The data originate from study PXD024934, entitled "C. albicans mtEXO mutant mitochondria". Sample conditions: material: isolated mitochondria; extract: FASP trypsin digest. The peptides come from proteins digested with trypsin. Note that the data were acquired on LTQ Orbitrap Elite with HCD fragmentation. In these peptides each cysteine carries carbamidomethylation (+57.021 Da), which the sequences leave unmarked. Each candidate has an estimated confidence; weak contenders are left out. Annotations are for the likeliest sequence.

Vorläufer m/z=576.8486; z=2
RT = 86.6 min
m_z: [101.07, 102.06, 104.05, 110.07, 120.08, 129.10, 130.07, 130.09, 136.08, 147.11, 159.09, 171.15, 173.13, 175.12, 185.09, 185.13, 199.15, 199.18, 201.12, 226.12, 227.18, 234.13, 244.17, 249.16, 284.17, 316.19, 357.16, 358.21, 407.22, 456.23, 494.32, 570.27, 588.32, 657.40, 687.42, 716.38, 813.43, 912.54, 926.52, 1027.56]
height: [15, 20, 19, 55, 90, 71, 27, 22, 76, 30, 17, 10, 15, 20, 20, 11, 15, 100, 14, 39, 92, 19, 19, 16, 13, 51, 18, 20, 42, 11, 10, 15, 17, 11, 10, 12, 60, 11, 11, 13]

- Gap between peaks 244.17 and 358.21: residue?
  They sit 114.04 apart, and that matches asparagine (N) (residue mass 114.04).

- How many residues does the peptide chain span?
  A total of 10 residues.

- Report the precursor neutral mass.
  The expression (m/z − 1.00728) × 2 evaluates to 1151.683 Da.

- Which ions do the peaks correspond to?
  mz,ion
147.11,y1+ +K
244.17,y2+ +P
358.21,y3+ +N
588.32,y5+ +MV
716.38,y6+ +Q
813.43,y7+ +P
407.22,y7++
926.52,y8+ +I
227.18,b2+ +LI
129.10,y1-H2O+
130.09,y1-NH3+
199.18,a2+
357.16,int. PQM
456.23,int. PQMV
570.27,int. PQMVN
101.07,Q immonium
104.05,M immonium

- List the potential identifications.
  LIIPQMVNPK (99%)